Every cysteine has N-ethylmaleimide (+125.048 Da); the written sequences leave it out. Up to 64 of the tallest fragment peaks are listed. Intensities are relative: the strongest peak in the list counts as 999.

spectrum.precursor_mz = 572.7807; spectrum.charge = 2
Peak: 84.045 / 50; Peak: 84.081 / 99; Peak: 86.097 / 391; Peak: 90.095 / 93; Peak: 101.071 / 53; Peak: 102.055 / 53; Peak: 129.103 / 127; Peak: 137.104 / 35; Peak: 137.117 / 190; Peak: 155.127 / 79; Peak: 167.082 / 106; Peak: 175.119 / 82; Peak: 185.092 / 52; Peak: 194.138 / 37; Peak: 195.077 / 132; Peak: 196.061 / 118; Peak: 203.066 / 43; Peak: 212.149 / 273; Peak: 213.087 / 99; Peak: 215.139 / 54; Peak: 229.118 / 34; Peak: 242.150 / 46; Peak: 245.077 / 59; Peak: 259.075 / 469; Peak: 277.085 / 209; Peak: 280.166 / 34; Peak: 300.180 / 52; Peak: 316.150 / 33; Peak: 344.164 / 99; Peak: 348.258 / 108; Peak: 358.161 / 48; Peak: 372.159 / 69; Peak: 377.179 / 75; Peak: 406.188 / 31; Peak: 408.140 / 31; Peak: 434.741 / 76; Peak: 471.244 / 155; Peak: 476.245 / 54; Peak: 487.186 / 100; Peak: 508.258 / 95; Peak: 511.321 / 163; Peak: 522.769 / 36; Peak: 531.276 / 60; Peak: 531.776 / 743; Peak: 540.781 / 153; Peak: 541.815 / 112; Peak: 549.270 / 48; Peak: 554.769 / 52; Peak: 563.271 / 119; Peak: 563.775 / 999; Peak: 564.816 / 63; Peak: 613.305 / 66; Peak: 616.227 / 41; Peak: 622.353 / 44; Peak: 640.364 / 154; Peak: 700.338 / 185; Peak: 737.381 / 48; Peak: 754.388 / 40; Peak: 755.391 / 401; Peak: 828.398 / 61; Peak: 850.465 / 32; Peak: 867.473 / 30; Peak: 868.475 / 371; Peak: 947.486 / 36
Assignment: EM(+15.99)IDEYK(+8.01)GK(+8.01) (confidence 99%)
Modified residues: oxidation on M2, a heavy SILAC label on K7 and a heavy SILAC label on K9
Formula: C36[13C]12H77N7[15N]4O18S
Theoretical neutral mass: 1143.5453 Da
Bonds covered: 8 of 8
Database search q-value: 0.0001
Measured neutral mass: 1143.547 Da
Residues whose order the peaks leave open: none
Peak identities: 155.13: y1+, 212.15: y2+, 348.26: y3+, 511.32: y4+, 640.36: y5+, 755.39: y6+, 868.48: y7+, 434.74: y7++, 508.26: y8++, 277.09: b2+, 137.12: y1-H2O+, 194.14: y2-H2O+, 622.35: y5-H2O+, 737.38: y6-H2O+, 850.47: y7-H2O+, 213.09: b2-CH4SO+, 259.08: b2-H2O+, 372.16: b3-H2O+, 487.19: b4-H2O+, 616.23: b5-H2O+, 102.06: a1+, 540.78: precursor-CH4SO++, 563.78: precursor-H2O++, 229.12: int(ID), 245.08: int(DE), 300.18: int(YK(+8.01)), 358.16: int(IDE), 408.14: int(DEY), 84.05: Imm-E-H2O, 86.10: Imm-L/I

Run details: Material from Drosophila melanogaster was analysed. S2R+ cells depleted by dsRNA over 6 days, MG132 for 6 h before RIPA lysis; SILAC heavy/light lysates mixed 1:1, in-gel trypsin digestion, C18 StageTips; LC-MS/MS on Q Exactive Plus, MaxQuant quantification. Sample details: strain: S2R+; material: cells; silac mix: Hakai knockdown (heavy) vs lacZ control knockdown (light), forward. Enzyme: trypsin. Precursors were fragmented using HCD; instrument: Q Exactive Plus.